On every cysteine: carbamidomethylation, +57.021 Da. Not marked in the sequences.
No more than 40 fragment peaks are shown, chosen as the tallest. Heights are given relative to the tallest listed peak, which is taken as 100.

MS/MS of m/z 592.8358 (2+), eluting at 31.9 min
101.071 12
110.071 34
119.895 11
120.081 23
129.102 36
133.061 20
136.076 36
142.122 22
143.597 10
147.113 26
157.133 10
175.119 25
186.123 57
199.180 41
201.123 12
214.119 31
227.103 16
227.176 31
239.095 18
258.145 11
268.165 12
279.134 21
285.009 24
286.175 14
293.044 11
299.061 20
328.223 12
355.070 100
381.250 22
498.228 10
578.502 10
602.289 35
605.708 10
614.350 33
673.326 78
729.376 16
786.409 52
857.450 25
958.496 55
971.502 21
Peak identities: 175.119 is y1 +R, 602.289 is y5, 673.326 is y6 +A, 786.409 is y7 +I, 857.450 is y8 +A, 958.496 is y9 +T, 227.176 is b2 +LL, 328.223 is b3 +T, 498.228 is y4-NH3, 381.250 is b4-H2O, 199.180 is a2, 268.165 is internal LTA-H2O, 286.175 is internal LTA
Peptide call: LLTAIASNPER, 99%
Mods: none; Elemental formula: C51H89N15O17; Calculated monoisotopic mass: 1183.6561 Da; Precursor error: +0.8 ppm; Explained intensity: 39%; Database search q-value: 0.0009; Organism: Mycobacterium tuberculosis; Order not fixed by the main ion series: S7-E10

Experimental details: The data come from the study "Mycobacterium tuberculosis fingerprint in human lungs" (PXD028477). The study covers Homo sapiens and Mycobacterium tuberculosis H37Rv. Experimental condition: material: exhaled breath condensate; extract: total protein, trypsin digest. Protein cleavage by trypsin. Measurements were performed with Q Exactive HF-X as the instrument.